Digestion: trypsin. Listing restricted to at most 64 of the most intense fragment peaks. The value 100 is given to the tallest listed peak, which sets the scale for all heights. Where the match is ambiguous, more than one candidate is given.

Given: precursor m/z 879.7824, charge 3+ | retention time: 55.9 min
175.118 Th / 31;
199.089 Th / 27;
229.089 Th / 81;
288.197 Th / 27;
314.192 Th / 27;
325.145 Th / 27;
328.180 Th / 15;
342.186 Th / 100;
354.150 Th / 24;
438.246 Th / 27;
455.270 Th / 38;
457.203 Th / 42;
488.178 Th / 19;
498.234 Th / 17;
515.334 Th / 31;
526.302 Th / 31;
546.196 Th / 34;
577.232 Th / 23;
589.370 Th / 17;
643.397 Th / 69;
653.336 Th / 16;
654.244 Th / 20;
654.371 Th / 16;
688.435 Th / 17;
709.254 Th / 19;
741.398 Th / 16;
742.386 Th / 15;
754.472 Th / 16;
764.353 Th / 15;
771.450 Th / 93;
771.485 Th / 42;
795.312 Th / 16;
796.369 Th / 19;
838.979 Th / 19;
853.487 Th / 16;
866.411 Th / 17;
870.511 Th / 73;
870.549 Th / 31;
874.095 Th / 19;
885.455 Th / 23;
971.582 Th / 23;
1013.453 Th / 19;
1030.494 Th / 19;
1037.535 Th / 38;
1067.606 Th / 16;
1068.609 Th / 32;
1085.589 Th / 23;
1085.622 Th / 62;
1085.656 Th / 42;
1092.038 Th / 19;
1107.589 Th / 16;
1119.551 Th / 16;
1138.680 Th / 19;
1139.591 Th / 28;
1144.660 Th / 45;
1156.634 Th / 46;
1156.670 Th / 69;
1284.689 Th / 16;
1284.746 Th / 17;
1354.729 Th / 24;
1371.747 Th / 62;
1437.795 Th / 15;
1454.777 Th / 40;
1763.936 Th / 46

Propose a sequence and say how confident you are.
* NNILAQSGSYAM(ox)SQANTVQQNILR [0.99]

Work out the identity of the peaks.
[(175.118, "y_1"), (229.089, "b_2"), (325.145, "b_3-NH3"), (342.186, "b_3"), (438.246, "b_4-NH3"), (455.270, "b_4"), (515.334, "y_4"), (526.302, "b_5"), (643.397, "y_5"), (654.371, "b_6"), (741.398, "b_7"), (771.450, "y_6"), (853.487, "y_7-NH3"), (870.511, "y_7"), (874.095, "precursor-NH3 3+"), (885.455, "b_9"), (971.582, "y_8"), (1030.494, "b_10-H2O"), (1067.606, "y_9-H2O"), (1068.609, "y_9-NH3"), (1085.622, "y_9"), (1092.038, "y_20 2+"), (1119.551, "b_11"), (1139.591, "y_21-H2O 2+"), (1156.634, "y_10"), (1284.689, "y_11"), (1354.729, "y_12-NH3"), (1371.747, "y_12"), (1454.777, "y_13-CH4SO")]

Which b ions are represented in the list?
b2, b3, b4, b5, b6, b7, b9 and b11.

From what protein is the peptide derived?
Flagellin A (flaA, P0A0S1, Helicobacter pylori), residues 484 to 507.

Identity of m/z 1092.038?
m/z 1092.038 = y_20 2+; the last 20 residues (AQSGSYAMSQANTVQQNILR), charge 2+.

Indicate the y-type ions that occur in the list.
y1, y4, y5, y6, y7, y8, y9, y10, y11, y12 and y20.